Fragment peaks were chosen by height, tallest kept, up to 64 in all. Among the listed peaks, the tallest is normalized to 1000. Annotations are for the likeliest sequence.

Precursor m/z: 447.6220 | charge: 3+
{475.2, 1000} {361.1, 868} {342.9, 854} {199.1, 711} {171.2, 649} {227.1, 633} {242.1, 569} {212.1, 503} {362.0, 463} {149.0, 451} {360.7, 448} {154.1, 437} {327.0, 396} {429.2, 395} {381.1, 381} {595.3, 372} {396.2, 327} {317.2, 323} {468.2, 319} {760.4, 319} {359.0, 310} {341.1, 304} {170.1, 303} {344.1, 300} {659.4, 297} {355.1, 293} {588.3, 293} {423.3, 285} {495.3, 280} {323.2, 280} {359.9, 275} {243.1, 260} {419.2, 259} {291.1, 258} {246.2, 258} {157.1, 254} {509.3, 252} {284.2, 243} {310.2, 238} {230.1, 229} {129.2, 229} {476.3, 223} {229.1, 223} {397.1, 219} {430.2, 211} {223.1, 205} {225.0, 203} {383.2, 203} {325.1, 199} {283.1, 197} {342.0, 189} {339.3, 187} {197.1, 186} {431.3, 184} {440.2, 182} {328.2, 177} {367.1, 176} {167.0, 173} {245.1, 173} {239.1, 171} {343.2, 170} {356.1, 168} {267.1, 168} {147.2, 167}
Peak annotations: [(147.2, "y1 +K"), (246.2, "y2 +V"), (317.2, "y3 +A"), (475.2, "y5 +GT"), (588.3, "y6 +I"), (659.4, "y7 +A"), (760.4, "y8 +T"), (381.1, "y8^2+"), (242.1, "b3 +GAL"), (468.2, "b5 +LL"), (229.1, "y2-NH3"), (476.3, "y5 13C")]
Top hit: GALLLITAIGTAVK (prob. 99%)
Elemental formula: C62H113N15O17
Monoisotopic mass: 1339.8439 Da
Mass error: +0.2 ppm
Share of listed intensity explained: 21%
Cleavages seen: 9 of 13
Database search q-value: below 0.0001
Source protein: UPF0145 protein Tery_3795 (Tery_3795, Q10Y33)
Residues: 93-106
Organism: Trichodesmium erythraeum
Measured neutral mass: 1339.844 Da
Residues whose order the peaks leave open: G1-L3, G10-T11

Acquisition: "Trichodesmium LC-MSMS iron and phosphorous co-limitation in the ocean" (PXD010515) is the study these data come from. Organism(s): Trichodesmium erythraeum IMS101. Recorded for this sample: strain: IMS101. The proteins were cleaved with trypsin. Spectra from Orbitrap Fusion. MS2 resolution: low (0.5 m/z tolerance).